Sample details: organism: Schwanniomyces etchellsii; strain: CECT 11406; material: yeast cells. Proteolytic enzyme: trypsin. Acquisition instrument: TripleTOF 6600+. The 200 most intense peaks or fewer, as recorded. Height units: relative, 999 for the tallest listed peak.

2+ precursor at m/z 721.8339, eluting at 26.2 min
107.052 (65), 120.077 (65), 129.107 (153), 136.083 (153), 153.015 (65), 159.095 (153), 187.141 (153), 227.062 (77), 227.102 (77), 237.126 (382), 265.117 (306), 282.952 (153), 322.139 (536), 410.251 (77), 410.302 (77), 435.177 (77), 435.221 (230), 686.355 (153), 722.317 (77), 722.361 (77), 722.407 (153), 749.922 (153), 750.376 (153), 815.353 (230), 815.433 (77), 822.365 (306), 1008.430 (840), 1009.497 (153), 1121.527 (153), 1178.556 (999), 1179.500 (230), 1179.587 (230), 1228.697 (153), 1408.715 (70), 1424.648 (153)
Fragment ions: 822.365 y7 | 1008.430 y8 +W | 1121.527 y9 +I | 1178.556 y10 +G | 265.117 b2 +TY | 322.139 b3 +G | 435.221 b4 +I | 237.126 a2 | 159.095 immonium W
Putative peptide: TYGIWDESWSAK
Reliability: 90%
Modified residues: none
Molecular formula: C67H91N15O21
Calculated mass: 1441.6514 Da
Intensity explained: 55%
Cleavages seen: 4 of 11
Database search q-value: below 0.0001
Observed mass: 1441.653 Da